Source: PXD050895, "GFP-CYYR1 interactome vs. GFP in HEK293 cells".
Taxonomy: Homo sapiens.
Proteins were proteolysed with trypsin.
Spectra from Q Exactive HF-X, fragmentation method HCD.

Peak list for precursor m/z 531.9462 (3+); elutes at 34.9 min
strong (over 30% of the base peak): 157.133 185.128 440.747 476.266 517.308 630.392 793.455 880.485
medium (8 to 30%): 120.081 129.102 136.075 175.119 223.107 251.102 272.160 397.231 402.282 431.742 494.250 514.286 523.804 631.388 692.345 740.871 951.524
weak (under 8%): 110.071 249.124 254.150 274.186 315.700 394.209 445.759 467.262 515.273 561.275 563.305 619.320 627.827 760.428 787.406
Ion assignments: [(110.07, "imm H"), (129.10, "y1-H2O"), (494.25, "y12³⁺"), (563.31, "y9²⁺"), (627.83, "y10²⁺"), (631.39, "y5"), (692.35, "y11²⁺"), (740.87, "y12²⁺"), (760.43, "y6")]
Candidate sequences:
1) IPEEHDLESQIRK: highly likely
Modified residues: none | Formula: C68H112N20O24 | Mass error: +0.6 ppm | Bond coverage: 6 of 12 | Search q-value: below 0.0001 | Taxon: Homo sapiens | Neutral mass: 1592.817 Da | Order not fixed by the main ion series: H5-L7, S9-K13
Apparently also in the isolation window: LASYLDKVR [z=2] - y1 175.12, b2 185.13, b3 272.16, y2 274.19, y3 402.28, y4 517.31, y5 630.39, y6 793.46, y7 880.49, y8 951.52